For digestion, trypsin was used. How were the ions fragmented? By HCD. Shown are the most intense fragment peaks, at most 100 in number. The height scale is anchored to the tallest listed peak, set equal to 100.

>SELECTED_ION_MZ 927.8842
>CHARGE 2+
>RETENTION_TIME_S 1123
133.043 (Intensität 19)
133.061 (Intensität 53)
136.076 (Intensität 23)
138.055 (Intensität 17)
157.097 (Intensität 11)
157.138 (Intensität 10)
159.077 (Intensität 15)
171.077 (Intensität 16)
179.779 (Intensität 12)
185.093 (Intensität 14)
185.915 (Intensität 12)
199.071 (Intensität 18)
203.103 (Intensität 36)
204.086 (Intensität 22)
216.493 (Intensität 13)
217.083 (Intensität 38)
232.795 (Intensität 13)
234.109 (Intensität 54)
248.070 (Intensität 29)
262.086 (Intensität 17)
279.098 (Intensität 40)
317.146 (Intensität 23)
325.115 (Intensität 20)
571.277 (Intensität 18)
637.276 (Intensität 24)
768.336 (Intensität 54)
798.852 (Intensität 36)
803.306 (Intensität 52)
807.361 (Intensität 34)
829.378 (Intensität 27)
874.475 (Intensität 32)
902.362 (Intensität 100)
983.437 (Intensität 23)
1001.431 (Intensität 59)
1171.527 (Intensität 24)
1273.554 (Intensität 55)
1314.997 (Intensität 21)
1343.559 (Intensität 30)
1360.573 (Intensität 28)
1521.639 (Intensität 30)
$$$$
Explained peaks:
133.061 y1 +N
234.109 y2 +T
279.098 b2 +YD
803.306 b7
902.362 b8 +V
1001.431 b9 +V
1273.554 b12 +SNA
637.276 b12²⁺
1360.573 b13 +S
217.083 y2-NH3
317.146 y3-H2O
1171.527 y11-H2O
983.437 b9-H2O
1343.559 b13-NH3
159.077 internal AS
185.093 internal TT-H2O
203.103 internal TT
248.070 internal SC(+57.02)
262.086 internal C(+57.02)T
133.043 immonium C(cam)
136.076 immonium Y
First choice: YDASNDHVVSNASC(+57.02)TTN - 99%
Modifications: carbamidomethylation on C14
Monoisotopic mass: 1853.7486 Da
Error: +2.8 ppm
Backbone bonds with an ion: 8 of 16
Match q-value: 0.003
Order taken from the database: Y1-D2, A3-H7, S10-A12, C14-T15